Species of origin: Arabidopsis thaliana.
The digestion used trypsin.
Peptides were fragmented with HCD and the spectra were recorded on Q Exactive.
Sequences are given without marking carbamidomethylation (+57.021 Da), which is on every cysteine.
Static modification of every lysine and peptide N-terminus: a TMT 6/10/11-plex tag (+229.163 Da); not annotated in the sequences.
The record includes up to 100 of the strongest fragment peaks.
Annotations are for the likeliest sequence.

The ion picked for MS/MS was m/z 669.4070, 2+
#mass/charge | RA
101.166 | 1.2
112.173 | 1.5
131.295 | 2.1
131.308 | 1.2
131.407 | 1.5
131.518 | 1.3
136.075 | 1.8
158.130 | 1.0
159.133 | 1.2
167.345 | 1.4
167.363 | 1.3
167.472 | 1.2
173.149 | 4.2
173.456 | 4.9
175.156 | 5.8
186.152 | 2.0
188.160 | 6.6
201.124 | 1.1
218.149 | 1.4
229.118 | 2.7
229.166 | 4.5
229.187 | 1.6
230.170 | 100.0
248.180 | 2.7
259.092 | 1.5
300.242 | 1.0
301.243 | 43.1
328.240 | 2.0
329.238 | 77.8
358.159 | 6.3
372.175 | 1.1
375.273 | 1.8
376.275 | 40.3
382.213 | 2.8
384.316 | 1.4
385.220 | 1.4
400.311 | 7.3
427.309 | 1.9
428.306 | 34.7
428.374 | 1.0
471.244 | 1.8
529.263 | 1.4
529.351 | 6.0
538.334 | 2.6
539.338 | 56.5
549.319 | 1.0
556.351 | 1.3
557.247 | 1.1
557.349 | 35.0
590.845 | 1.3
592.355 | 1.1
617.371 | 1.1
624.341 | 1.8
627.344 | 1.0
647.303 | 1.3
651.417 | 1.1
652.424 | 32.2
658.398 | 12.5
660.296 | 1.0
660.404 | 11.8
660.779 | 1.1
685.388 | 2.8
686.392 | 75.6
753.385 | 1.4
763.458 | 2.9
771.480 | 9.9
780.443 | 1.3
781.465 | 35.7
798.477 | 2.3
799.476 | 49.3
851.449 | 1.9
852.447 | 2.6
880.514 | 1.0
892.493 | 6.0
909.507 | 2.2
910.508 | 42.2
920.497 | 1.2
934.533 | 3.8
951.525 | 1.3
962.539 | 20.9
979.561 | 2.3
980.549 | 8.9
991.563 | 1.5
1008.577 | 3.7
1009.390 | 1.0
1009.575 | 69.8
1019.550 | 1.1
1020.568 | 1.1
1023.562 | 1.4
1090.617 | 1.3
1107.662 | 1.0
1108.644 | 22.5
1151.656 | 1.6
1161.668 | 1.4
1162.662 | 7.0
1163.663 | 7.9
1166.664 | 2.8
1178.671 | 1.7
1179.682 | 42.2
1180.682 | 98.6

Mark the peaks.
376.275 y1
539.338 y2
652.424 y3
781.465 y4
910.508 y5
1009.575 y6
329.238 b1
428.306 b2
557.349 b3
686.392 b4
799.476 b5
962.539 b6
763.458 y4-H2O
892.493 y5-H2O
991.563 y6-H2O
301.243 a1
400.311 a2
529.351 a3
658.398 a4
771.480 a5
660.404 p-H2O++
201.124 internal VE-CO
229.118 internal VE
259.092 internal EE
358.159 internal VEE
372.175 internal EEI
471.244 internal VEEI
136.075 imm(Y)
230.170 intact tag

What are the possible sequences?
{"VVEEIYK": "98%"}